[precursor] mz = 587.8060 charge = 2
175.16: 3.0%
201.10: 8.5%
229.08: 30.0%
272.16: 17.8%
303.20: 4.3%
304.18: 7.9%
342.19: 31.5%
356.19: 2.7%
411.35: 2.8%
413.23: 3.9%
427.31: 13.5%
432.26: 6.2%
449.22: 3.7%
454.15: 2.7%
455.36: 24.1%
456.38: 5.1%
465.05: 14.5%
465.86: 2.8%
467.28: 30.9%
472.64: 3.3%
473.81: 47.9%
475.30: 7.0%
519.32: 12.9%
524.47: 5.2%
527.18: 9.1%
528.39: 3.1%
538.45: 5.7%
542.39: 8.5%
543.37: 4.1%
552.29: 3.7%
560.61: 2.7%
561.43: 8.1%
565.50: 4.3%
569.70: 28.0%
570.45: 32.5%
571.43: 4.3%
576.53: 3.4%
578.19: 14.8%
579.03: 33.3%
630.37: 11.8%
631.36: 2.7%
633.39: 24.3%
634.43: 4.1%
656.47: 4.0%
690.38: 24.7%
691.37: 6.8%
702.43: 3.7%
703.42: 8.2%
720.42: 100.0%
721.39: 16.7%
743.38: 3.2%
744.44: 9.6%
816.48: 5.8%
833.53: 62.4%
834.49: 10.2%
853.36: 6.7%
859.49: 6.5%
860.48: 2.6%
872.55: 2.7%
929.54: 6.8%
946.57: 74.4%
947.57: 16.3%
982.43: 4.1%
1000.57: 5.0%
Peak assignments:
y1: 175.16
y2: 303.20
y3: 432.26
y4: 519.32
y5: 633.39
y6: 720.42
y7: 833.53
y8: 946.57
y8++: 473.81
y9++: 538.45
b2: 229.08
b3: 342.19
b4: 455.36
b5: 542.39
b6: 656.47
b7: 743.38
b8: 872.55
b9: 1000.57
y6-H2O: 702.43
y6-NH3: 703.42
y7-NH3: 816.48
y8-NH3: 929.54
y8-H2O++: 465.05
b5-H2O: 524.47
a2: 201.10
a4: 427.31
parent-H2O++: 579.03
b4 iso1: 456.38
b5 iso1: 543.37
y5 iso1: 634.43
y6 iso1: 721.39
y7 iso1: 834.49
y8 iso1: 947.57
Peptide candidates:
1. VEIISNSEQR - 99%
PTMs: none | Calculated mass: 1173.5990 Da | Precursor mass error: -1.3 ppm | Matched intensity: 69% | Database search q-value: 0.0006 | Protein match: Exopolyphosphatase / guanosine-5'-triphosphate,3'-diphosphate pyrophosphatase (SAMN02745229_00943, A0A1M5W7W5) | Neutral mass: 1173.597 Da

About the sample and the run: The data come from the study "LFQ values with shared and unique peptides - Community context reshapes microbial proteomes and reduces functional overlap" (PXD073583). Experimental condition: medium: YCFA medium. For digestion, trypsin was used. Ions fragmented via CID. Fragment m/z values are accurate only to about 0.5.